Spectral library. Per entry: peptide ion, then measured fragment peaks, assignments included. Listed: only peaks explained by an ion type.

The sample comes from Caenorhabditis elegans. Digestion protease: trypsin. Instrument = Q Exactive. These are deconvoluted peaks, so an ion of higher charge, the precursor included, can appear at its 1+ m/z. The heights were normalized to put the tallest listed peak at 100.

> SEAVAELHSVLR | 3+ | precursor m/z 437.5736
143.118(35) "internal AV-CO",171.113(25) "internal AV",173.092(5) "internal EA-CO",175.119(29) "y1+",185.165(7) "internal VL-CO",189.087(55) "a2+",201.087(20) "internal EA",213.161(7) "internal VL"
217.082(45) "b2+",242.150(9) "internal AVA",288.119(6) "b3+",288.202(7) "y2+",297.180(4) "y5-H2O++",300.153(4) "internal EAV",306.183(15) "y5++",362.727(11) "y6++"
371.191(3) "internal EAVA",418.241(4) "y7-H2O++",427.245(9) "y7++",453.763(2) "y8-H2O++",474.301(25) "y4+",512.301(14) "y9++",611.360(47) "y5+",724.447(23) "y6+"
853.486(8) "y7+",924.525(100) "y8+",1094.631(16) "y10+"
P(correct): 0.99

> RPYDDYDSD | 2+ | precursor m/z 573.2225
203.065(35) "y2-H2O+",221.077(54) "y2+",254.161(14) "b2+",318.093(5) "y3-H2O+",532.250(11) "b4+",647.278(91) "b5+",792.333(7) "b6-H2O+",810.336(20) "b6+"
925.366(100) "b7+"
P(correct): 0.99

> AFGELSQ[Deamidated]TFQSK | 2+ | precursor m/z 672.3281
147.113(9) "y1+",159.076(3) "internal GE-CO",187.071(13) "internal GE",191.118(100) "a2+",205.096(5) "internal FG",219.113(31) "b2+",234.145(10) "y2+",243.133(3) "internal EL"
276.134(25) "b3+",300.154(9) "internal GEL",334.139(12) "internal FGE",344.195(3) "y3-H2O+",345.177(5) "y3-NH3+",362.202(4) "y3+",377.182(10) "a4+",405.174(2) "b4+"
509.269(13) "y4+",610.320(19) "y5+",739.363(8) "y6+",808.380(7) "y7-H2O+",826.394(53) "y7+",939.475(29) "y8+",1068.529(4) "y9+",1107.536(4) "y10-H2O+"
1125.540(57) "y10+"
P(correct): 0.99

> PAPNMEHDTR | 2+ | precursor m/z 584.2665
141.102(18) "a2+",169.097(12) "b2+",175.118(3) "y1+",212.103(12) "internal PN",259.140(1) "y2-NH3+",276.166(52) "y2+",343.145(3) "internal PNM",391.191(1) "y3+"
491.705(8) "y8-NH3++",528.250(10) "y4+",657.292(9) "y5+",724.268(13) "internal PNMEHD",788.333(11) "y6+",902.376(25) "y7+",999.430(100) "y8+",1070.466(8) "y9+"
P(correct): 0.99

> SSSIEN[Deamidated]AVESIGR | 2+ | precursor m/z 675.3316
173.128(21) "internal SI-CO",175.071(4) "b2+",175.118(17) "y1+",183.114(3) "internal SI-H2O",201.124(12) "internal SI",215.139(6) "internal IE-CO",232.140(6) "y2+",243.133(4) "internal IE"
244.093(41) "b3-H2O+",258.146(7) "internal SIG",262.104(7) "b3+",316.116(4) "internal EN[Deamidated]A",357.176(5) "b4-H2O+",432.258(10) "y4+",561.299(31) "y5+",660.365(23) "y6+"
731.408(21) "y7+",846.428(56) "y8+",957.470(4) "y9-H2O+",975.475(100) "y9+",1175.593(4) "y11+"
P(correct): 0.99